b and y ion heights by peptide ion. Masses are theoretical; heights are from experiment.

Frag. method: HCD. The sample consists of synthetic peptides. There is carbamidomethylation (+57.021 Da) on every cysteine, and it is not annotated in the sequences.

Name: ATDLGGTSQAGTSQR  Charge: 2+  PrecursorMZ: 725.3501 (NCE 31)
- mz:173.0921 int:10 b2
- mz:175.1190 int:9 y1
- mz:288.1190 int:71 b3
- mz:303.1775 int:5 y2
- mz:390.2096 int:12 y3
- mz:401.2031 int:6 b4
- mz:417.7068 int:1 y8(2+)
- mz:458.2245 int:5 b5
- mz:468.2307 int:1 y9(2+)
- mz:491.2572 int:6 y4
- mz:496.7414 int:1 y10(2+)
- mz:515.2460 int:3 b6
- mz:525.2521 int:1 y11(2+)
- mz:548.2787 int:30 y5
- mz:581.7942 int:3 y12(2+)
- mz:616.2937 int:2 b7
- mz:619.3158 int:28 y6
- mz:703.3257 int:4 b8
- mz:747.3744 int:19 y7
- mz:831.3843 int:1 b9
- mz:834.4064 int:37 y8
- mz:902.4214 int:2 b10
- mz:935.4541 int:16 y9
- mz:959.4429 int:1 b11
- mz:992.4756 int:37 y10
- mz:1049.4971 int:100 y11
- mz:1060.4906 int:1 b12
- mz:1162.5811 int:11 y12
- mz:1277.6080 int:9 y13

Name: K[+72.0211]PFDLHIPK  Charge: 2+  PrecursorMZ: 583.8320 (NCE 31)
- mz:147.1128 int:59 y1
- mz:244.1656 int:80 y2
- mz:298.1761 int:77 b2
- mz:337.1814 int:2 b5(2+)
- mz:357.2496 int:38 y3
- mz:361.7134 int:19 y6(2+)
- mz:435.2476 int:13 y7(2+)
- mz:445.2445 int:3 b3
- mz:483.7740 int:100 y8(2+)
- mz:722.4196 int:40 y6
- mz:810.4145 int:11 b6
- mz:869.4880 int:11 y7
- mz:966.5407 int:23 y8
- mz:1020.5513 int:3 b8

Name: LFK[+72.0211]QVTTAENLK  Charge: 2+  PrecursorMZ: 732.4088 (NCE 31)
- mz:147.1128 int:20 y1
- mz:260.1969 int:6 y2
- mz:261.1598 int:15 b2
- mz:338.1872 int:1 y6(2+)
- mz:374.2398 int:26 y3
- mz:388.7111 int:3 y7(2+)
- mz:461.2758 int:45 b3
- mz:481.2713 int:3 b8(2+)
- mz:503.2824 int:11 y4
- mz:574.3195 int:25 y5
- mz:589.3344 int:11 b4
- mz:602.3326 int:14 y10(2+)
- mz:675.3672 int:31 y6
- mz:675.8668 int:1 y11(2+)
- mz:688.4028 int:6 b5
- mz:776.4149 int:83 y7
- mz:875.4833 int:59 y8
- mz:1003.5419 int:100 y9
- mz:1203.6580 int:26 y10
- mz:1317.7048 int:1 b11
- mz:1350.7263 int:1 y11

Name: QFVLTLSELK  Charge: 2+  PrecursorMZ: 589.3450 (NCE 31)
- mz:147.1128 int:7 y1
- mz:260.1969 int:5 y2
- mz:276.1343 int:4 b2
- mz:375.2027 int:4 b3
- mz:389.2395 int:1 y3
- mz:402.2473 int:2 y7(2+)
- mz:476.2715 int:6 y4
- mz:488.2867 int:1 b4
- mz:525.3157 int:1 y9(2+)
- mz:589.3344 int:100 b5
- mz:690.4033 int:11 y6
- mz:803.4873 int:9 y7
- mz:902.5557 int:7 y8
- mz:918.4931 int:1 b8
- mz:1049.6241 int:1 y9

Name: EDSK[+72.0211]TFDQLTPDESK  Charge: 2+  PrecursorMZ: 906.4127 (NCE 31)
- mz:147.1128 int:9 y1
- mz:234.1448 int:13 y2
- mz:245.0768 int:8 b2
- mz:332.1089 int:1 b3
- mz:363.1874 int:8 y3
- mz:395.2031 int:2 y7(2+)
- mz:478.2144 int:5 y4
- mz:532.2249 int:4 b4
- mz:575.2672 int:100 y5
- mz:676.3148 int:40 y6
- mz:780.3410 int:2 b6
- mz:789.3989 int:6 y7
- mz:833.3599 int:1 b14(2+)
- mz:917.4575 int:6 y8
- mz:1032.4844 int:15 y9
- mz:1136.5106 int:1 b9
- mz:1179.5529 int:11 y10
- mz:1280.6005 int:17 y11
- mz:1567.7487 int:1 y13